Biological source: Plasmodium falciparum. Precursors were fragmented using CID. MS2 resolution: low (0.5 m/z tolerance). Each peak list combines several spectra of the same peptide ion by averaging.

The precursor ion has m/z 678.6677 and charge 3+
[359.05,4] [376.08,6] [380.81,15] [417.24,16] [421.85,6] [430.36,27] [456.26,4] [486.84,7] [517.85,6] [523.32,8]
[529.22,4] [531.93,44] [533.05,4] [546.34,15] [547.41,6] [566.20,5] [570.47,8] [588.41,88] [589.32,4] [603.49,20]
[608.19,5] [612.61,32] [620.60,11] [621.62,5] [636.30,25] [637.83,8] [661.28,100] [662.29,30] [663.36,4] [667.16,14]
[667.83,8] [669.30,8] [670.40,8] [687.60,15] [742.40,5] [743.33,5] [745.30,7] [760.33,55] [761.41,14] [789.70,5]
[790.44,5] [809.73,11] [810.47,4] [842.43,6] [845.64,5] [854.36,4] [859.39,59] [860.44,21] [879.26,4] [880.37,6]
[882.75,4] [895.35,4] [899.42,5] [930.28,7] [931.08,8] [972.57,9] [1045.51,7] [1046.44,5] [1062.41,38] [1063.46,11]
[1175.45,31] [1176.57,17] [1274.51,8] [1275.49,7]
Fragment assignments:
- 417.24: y3
- 546.34: y4
- 661.28: y5
- 760.33: y6
- 380.81: y6++
- 859.39: y7
- 430.36: y7++
- 972.57: y8
- 486.84: y8++
- 854.36: y14++
- 456.26: b4
- 899.42: b8
- 1062.41: b9
- 531.93: b9++
- 1175.45: b10
- 588.41: b10++
- 1274.51: b11
- 637.83: b11++
- 687.60: b12++
- 809.73: b14++
- 742.40: y6-H2O
- 842.43: y7-NH3
- 547.41: y4 13C
- 662.29: y5 13C
- 761.41: y6 13C
- 860.44: y7 13C
- 1063.46: b9 13C
- 1176.57: b10 13C
- 1275.49: b11 13C
Sequence: LNVETNNNYIVVDENQR
Confidence in the match: 0.99
Other contenders: none close
Mods: none; Molecular formula: C85H136N26O32; Calculated monoisotopic mass: 2032.9814 Da; Bonds covered: 9 of 16; Protein match: Glutathione reductase (GR, O15770); Position in protein: 331-347; Residues whose order the peaks leave open: L1-V3, T5-N8, N15-R17